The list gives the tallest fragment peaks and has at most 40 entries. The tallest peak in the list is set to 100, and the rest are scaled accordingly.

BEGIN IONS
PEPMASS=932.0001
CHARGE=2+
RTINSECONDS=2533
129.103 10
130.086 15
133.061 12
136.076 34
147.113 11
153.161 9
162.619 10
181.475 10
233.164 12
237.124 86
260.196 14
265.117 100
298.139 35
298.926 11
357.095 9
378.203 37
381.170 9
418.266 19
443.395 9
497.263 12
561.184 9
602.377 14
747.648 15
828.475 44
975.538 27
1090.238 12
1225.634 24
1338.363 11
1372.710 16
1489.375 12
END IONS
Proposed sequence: TYILFSYFPEALTGLK [firm, 99%]
Modified residues: none
Formula: C92H135N17O24
Theoretical neutral mass: 1861.9866 Da
Matched intensity: 75%
Backbone bonds with an ion: 10 of 15
Marked peaks: 129.103 -> y1-H2O | 130.086 -> y1-NH3 | 136.076 -> imm(Y) | 147.113 -> y1 | 237.124 -> a2 | 260.196 -> y2 | 265.117 -> b2 | 298.139 -> int. PEA | 378.203 -> b3 | 418.266 -> y4 | 602.377 -> y6 | 828.475 -> y8 | 975.538 -> y9 | 1225.634 -> y11 | 1372.710 -> y12

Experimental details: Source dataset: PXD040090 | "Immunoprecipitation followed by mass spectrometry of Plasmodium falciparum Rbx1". Sample species: Plasmodium falciparum 3D7. Sample details: genotype: episomal PfRbx1-myc expression; treatment: Myc-Trap immunoprecipitation; extract: anti-Myc immunoprecipitate eluate. Cleaved with trypsin. These are HCD spectra acquired on Q Exactive HF.